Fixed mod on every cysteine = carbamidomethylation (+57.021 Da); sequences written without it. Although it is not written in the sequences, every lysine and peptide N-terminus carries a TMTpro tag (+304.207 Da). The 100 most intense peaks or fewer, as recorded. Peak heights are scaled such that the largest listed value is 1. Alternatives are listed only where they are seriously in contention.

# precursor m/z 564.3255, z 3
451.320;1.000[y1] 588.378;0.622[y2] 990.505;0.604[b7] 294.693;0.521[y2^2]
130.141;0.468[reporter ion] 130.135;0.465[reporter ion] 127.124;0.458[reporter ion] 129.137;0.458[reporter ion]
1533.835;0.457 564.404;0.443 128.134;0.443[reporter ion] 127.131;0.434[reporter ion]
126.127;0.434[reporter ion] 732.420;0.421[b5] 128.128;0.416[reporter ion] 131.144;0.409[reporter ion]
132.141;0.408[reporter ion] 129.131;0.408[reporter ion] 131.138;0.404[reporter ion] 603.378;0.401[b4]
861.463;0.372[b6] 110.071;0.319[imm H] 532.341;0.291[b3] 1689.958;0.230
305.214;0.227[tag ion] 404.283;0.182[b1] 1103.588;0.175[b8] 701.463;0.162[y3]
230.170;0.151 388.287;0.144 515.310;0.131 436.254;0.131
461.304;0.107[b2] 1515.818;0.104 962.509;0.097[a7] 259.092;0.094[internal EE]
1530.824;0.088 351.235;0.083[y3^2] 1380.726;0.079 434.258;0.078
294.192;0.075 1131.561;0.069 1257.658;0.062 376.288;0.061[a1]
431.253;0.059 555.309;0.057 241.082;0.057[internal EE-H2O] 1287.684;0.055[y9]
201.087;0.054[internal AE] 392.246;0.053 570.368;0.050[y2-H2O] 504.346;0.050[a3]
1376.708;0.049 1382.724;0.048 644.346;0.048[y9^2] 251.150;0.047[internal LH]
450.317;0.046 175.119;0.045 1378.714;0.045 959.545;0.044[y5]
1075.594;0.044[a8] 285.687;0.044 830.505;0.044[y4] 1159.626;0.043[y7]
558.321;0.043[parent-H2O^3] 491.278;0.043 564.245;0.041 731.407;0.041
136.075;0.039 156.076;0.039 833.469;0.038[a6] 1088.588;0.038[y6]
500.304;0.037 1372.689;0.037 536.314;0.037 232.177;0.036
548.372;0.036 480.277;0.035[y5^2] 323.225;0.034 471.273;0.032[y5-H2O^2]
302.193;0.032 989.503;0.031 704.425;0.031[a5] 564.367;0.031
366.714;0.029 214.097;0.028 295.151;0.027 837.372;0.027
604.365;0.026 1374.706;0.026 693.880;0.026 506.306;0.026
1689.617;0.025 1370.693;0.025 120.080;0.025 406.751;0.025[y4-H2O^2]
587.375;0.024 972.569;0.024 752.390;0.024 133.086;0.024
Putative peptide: VGAAEEELHK
Match confidence: 0.99
Matched intensity: 77%
Cleavages seen: 9 of 9
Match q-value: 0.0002
Precursor neutral mass: 1689.955 Da

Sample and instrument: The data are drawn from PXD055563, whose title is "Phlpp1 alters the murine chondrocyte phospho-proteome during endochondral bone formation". Biological source: Mus musculus. Sample conditions: material: chondrocytes; extract: phosphopeptide enriched (Fe-NTA); fraction: 08. Digestion protease: trypsin. Recorded on Orbitrap Fusion Lumos.